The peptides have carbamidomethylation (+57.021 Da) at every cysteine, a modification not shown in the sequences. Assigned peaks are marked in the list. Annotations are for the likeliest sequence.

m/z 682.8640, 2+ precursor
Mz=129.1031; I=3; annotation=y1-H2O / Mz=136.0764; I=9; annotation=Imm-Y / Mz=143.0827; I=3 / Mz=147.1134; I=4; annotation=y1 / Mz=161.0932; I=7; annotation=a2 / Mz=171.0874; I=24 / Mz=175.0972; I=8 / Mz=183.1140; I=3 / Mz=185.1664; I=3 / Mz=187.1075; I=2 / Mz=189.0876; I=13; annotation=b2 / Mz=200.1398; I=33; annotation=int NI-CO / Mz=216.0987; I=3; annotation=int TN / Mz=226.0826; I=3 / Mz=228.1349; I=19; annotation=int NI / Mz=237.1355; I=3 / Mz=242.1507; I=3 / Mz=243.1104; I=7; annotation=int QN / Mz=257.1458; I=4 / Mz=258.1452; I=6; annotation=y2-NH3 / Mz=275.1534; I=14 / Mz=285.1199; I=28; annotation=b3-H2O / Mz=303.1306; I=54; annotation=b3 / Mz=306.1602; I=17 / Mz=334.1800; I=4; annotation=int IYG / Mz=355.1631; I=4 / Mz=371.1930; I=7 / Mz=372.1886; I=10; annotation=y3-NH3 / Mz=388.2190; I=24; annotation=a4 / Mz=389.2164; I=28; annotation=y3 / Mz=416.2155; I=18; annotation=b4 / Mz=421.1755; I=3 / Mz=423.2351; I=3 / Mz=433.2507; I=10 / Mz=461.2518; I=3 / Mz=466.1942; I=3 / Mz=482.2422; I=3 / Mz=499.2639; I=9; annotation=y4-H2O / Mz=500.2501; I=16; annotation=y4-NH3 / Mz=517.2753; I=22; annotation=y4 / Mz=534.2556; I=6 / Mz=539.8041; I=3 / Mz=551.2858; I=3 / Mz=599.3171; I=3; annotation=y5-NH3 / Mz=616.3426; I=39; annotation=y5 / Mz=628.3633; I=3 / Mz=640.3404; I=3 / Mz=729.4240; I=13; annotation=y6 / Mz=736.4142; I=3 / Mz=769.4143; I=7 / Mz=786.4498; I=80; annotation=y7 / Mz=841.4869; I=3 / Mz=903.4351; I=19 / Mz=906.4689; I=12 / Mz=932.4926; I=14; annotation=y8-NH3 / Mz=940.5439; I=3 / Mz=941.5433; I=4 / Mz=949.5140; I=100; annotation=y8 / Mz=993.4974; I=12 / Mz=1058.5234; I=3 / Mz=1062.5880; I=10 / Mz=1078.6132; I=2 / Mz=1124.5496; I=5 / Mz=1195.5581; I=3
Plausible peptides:
#1 STNIYGIVQNQK (prob. 99%)
Calculated mass: 1363.7096 Da | Share of listed intensity explained: 71% | Cleavages seen: 9 of 11 | From protein: BRA0697 (BruAb2_0533, Q578I3) | Residues: 101-112 | Taxon: Brucella abortus | Measured neutral mass: 1363.713 Da | Order not shown by the fragments: S1-T2, N10-Q11

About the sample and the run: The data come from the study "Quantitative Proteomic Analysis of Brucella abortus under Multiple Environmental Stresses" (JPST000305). The sample analysed here came from Brucella abortus. Sample details: strain: 104-M; material: cells. Proteins were proteolysed with trypsin. Spectra were acquired on Q Exactive.